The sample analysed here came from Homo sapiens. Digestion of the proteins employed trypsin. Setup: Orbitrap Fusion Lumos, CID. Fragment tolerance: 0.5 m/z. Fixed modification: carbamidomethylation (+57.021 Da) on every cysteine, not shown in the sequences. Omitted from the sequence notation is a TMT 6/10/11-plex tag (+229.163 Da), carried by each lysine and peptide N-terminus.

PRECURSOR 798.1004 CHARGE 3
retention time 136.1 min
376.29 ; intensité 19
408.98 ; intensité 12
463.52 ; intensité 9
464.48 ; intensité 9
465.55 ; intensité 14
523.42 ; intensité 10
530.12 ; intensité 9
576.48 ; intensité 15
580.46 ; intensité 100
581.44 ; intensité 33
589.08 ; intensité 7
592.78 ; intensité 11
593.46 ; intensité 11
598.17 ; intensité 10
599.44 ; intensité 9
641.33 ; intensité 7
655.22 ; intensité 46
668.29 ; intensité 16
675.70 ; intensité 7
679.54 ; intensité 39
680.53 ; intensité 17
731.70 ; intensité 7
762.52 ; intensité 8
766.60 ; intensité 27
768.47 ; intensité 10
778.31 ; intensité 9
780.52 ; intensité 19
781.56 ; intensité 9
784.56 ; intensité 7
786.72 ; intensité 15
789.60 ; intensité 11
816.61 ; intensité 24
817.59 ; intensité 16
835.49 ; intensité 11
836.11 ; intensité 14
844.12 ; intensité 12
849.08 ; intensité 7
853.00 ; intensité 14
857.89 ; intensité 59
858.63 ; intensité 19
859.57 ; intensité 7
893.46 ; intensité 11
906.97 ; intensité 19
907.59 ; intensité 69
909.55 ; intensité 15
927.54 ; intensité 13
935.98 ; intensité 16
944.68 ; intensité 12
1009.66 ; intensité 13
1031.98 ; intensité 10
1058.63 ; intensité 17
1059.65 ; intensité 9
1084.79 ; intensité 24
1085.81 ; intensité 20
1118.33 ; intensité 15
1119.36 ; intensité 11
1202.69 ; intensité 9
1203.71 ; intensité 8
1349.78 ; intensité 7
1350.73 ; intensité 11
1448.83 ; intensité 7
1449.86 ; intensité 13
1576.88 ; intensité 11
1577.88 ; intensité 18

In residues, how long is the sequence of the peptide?
The peptide has 17 residues.

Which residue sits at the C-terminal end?
Lysine [K].

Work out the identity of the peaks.
376.29,y1
408.98,y5++
523.42,y2
580.46,y3
581.44,y3 13C
599.44,b3
641.33,y15+++
668.29,y10++
675.70,b10++
679.54,y4
680.53,y4 13C
816.61,y5
817.59,y5 13C
857.89,b13++
858.63,b5
859.57,b5 13C
906.97,b14++
944.68,y6
1058.63,b7
1059.65,b7 13C
1202.69,b9
1203.71,b9 13C
1349.78,b10
1448.83,b11
1576.88,b12

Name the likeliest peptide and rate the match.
{"LQQMQAESGFVQHVGFK": "secure"}

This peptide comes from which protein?
ZZ-type zinc finger-containing protein 3 (ZZZ3, Q8IYH5), residues 806 to 822.